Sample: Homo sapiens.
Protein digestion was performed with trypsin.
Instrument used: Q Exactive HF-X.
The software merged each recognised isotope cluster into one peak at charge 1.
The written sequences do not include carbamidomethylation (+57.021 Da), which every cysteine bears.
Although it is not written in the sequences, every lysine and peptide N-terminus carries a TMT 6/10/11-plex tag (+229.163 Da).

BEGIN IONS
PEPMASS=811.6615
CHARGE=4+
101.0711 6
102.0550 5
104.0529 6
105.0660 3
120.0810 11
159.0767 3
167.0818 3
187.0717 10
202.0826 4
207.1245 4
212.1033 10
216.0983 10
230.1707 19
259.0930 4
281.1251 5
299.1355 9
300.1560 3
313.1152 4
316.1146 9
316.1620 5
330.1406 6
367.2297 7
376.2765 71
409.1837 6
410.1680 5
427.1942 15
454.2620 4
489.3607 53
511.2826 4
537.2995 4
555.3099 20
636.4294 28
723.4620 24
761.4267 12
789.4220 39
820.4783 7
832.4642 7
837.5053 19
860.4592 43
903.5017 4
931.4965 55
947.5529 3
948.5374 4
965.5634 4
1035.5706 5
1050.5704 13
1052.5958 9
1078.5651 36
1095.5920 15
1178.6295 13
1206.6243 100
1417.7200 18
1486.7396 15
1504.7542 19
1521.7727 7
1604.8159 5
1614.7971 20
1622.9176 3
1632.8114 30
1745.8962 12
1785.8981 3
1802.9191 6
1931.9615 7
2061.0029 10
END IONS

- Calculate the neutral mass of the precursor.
  Using (m/z − 1.00728) × 4, the mass is 3242.617 Da.

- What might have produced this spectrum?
  #1 HSTPHAAFQPNSQIGEEMSQNSFIK	0.99

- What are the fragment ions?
  y1 = 376.2765, y2 = 489.3607, y3 = 636.4294, y4 = 723.4620, y5 = 837.5053, y6 = 965.5634, y7 = 1052.5958, b1 = 367.2297, b2 = 454.2620, b3 = 555.3099, b5 = 789.4220, b6 = 860.4592, b7 = 931.4965, b8 = 1078.5651, b9 = 1206.6243, b11 = 1417.7200, b12 = 1504.7542, b13 = 1632.8114, b14 = 1745.8962, b15 = 1802.9191, b16 = 1931.9615, b17 = 2061.0029, y5-NH3 = 820.4783, y6-H2O = 947.5529, y6-NH3 = 948.5374, y7-NH3 = 1035.5706, b3-H2O = 537.2995, b12-H2O = 1486.7396, b13-H2O = 1614.7971, b15-NH3 = 1785.8981, a5 = 761.4267, a6 = 832.4642, a7 = 903.5017, a8 = 1050.5704, a9 = 1178.6295, a13 = 1604.8159, int(GE-CO) = 159.0767, int(GE) = 187.0717, int(NS) = 202.0826, int(PN) = 212.1033, int(SQ) = 216.0983, int(EE) = 259.0930, int(PNS-H2O) = 281.1251, int(PNS) = 299.1355, int(IGE) = 300.1560, int(GEE) = 316.1146, int(NSQ) = 330.1406, int(QPNS) = 427.1942, Imm-Q = 101.0711, Imm-E = 102.0550, Imm-M = 104.0529, Imm-F = 120.0810, cleaved tag = 230.1707

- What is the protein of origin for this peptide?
  Apoptotic chromatin condensation inducer in the nucleus (ACIN1, Q9UKV3), residues 114 to 138.

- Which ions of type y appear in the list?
  y1, y2, y3, y4, y5, y6 and y7.